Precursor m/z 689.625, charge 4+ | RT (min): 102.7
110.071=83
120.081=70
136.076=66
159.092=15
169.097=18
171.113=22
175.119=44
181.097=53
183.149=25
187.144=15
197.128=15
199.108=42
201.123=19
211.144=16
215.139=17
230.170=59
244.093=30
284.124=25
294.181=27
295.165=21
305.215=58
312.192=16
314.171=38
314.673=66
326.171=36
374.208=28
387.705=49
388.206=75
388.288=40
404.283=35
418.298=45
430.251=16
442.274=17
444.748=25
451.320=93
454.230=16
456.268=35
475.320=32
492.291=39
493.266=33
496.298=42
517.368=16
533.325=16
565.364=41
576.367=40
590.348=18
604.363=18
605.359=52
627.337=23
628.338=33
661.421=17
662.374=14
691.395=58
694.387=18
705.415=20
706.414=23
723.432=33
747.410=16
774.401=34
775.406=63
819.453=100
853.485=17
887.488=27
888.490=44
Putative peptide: (+304.21)-LGTDQPLDQATISLQM(+15.99)GTNK(+304.21) (highly likely, 90%)
Mods: a TMTpro tag on the N-terminus, oxidation on M16 and a TMTpro tag on K20
Molecular formula: C105[13C]14H201N27[15N]4O40S
Calculated mass: 2754.4719 Da
Matched intensity: 25%
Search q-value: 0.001
From protein: Calponin-1 (CNN1, P51911)
Organism: Homo sapiens
Precursor neutral mass: 2754.471 Da
Peak assignments: 305.215 [cleaved tag], 326.171 [internal-PLD], 418.298 [b1], 451.320 [y1], 454.230 [internal-DQPL], 475.320 [b2], 565.364 [y2], 576.367 [b3], 691.395 [b4], 705.415 [y4-H2O], 723.432 [y4], 819.453 [b5]

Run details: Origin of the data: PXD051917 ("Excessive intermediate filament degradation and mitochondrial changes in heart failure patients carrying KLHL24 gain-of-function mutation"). The biological material was derived from Homo sapiens. Digestion protease: trypsin. Instrument: Orbitrap Exploris 480, HCD.